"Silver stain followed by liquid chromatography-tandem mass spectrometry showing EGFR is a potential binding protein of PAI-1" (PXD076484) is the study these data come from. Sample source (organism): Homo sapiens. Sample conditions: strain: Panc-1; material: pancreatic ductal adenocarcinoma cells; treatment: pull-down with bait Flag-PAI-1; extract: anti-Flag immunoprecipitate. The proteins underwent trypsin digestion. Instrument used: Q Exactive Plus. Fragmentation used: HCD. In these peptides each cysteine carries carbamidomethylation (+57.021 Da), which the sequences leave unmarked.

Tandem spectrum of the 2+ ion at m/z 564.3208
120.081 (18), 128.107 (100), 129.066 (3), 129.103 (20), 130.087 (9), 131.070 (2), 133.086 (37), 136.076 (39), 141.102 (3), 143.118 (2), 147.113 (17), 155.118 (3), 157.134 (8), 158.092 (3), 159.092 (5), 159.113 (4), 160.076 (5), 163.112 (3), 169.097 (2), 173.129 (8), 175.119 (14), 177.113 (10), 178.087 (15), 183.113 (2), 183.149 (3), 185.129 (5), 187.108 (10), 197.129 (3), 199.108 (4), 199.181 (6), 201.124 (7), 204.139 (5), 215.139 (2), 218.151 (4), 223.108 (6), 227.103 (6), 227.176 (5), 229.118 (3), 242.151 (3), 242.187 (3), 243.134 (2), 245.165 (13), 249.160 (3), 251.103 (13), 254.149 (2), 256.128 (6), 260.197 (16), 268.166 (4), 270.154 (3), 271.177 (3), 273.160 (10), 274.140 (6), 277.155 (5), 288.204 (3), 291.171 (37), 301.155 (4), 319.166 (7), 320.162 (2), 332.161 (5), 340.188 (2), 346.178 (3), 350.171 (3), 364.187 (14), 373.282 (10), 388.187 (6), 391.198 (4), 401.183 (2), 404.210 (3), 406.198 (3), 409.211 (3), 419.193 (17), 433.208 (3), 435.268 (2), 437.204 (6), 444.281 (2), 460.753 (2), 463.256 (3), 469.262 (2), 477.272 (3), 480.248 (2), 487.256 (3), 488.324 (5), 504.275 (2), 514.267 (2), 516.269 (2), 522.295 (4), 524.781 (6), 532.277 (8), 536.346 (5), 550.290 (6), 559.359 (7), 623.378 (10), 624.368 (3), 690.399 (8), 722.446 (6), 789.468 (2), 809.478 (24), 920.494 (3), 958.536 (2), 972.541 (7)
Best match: [+42.0106]-LYSVSYLLK
Probability correct: 90%
Chemical formula: C55H86N10O15
Mass error: -0.3 ppm
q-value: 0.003
Order not fixed by the main ion series: none
Matched peaks:
| m/z | ion |
|---|---|
| 128.11 | a1 |
| 136.08 | imm Y |
| 291.17 | a2 |
| 809.48 | y7 |
| 129.10 | y1-H2O |
| 147.11 | y1 |
| 260.20 | y2 |
| 364.19 | int(SYL) |
| 623.38 | y5 |
| 373.28 | y3 |
| 130.09 | y1-NH3 |
| 972.54 | y8 |
| 319.17 | b2 |
| 388.19 | b3-H2O |
| 437.20 | int(YSVS) |
| 256.13 | int(SVS-H2O) |
| 274.14 | int(SVS) |
| 722.45 | y6 |
| 332.16 | int(YSV-H2O) |
| 536.35 | y4 |
| 301.16 | b2-H2O |
| 242.19 | y2-H2O |
| 350.17 | int(YSV) |
| 346.18 | int(SYL-H2O) |
| 406.20 | b3 |
| 487.26 | b4-H2O |
| 477.27 | int(SYLL) |
| 463.26 | int(VSYL) |